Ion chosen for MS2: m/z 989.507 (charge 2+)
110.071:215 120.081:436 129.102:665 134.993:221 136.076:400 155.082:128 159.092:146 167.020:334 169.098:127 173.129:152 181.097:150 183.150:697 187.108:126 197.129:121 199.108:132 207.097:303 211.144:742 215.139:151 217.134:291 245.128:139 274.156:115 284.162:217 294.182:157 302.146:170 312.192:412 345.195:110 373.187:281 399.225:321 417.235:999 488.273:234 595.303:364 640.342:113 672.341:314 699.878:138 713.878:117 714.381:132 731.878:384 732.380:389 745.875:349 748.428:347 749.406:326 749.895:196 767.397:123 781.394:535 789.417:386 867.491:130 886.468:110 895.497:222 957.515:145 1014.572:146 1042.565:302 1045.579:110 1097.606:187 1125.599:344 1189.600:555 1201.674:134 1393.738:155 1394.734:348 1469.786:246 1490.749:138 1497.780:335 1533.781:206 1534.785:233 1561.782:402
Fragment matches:
m/z 110.071: immonium H
m/z 120.081: immonium F
m/z 155.082: int(PG)
m/z 169.098: int(AP)
m/z 183.150: int(PL-CO)
m/z 197.129: int(LT-H2O)
m/z 207.097: y2+
m/z 211.144: int(PL)
m/z 215.139: int(LT)
m/z 217.134: a2+
m/z 245.128: b2+
m/z 294.182: int(PLT-H2O)
m/z 312.192: int(PLT)
m/z 373.187: int(PGFA)
m/z 399.225: y4-H2O+
m/z 417.235: y4+
m/z 488.273: y5+
m/z 595.303: b9++
m/z 672.341: b11++
m/z 745.875: b12++
m/z 748.428: b6+
m/z 781.394: b13++
m/z 789.417: y8+
m/z 886.468: b15++
m/z 895.497: b7+
m/z 957.515: parent-CH4SO++
m/z 1014.572: a8+
m/z 1042.565: b8+
m/z 1125.599: b9-CH4SO+
m/z 1189.600: b9+
m/z 1490.749: b12+
m/z 1497.780: b13-CH4SO+
m/z 1533.781: a13+
m/z 1534.785: a13+ M+1
m/z 1561.782: b13+
Suggested sequence: PFPRLHFFM[Oxidation]PGFAPLTS
Chance of being right: 0.99
Mods: oxidation on M9
Bonds covered: 9 of 16
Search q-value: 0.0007
Measured neutral mass: 1976.999 Da

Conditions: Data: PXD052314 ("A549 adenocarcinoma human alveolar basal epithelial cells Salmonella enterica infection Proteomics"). The study's record names Escherichia coli and Homo sapiens. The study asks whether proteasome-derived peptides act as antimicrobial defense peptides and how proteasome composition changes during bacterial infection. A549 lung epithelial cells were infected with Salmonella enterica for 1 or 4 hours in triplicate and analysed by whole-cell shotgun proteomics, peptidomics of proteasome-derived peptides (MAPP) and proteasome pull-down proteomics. Experimental condition: strain: A549; material: cells. The spectra come from peptides that were not subjected to protease digestion. Tandem mass spectra were obtained on Orbitrap Exploris 480 by means of HCD fragmentation.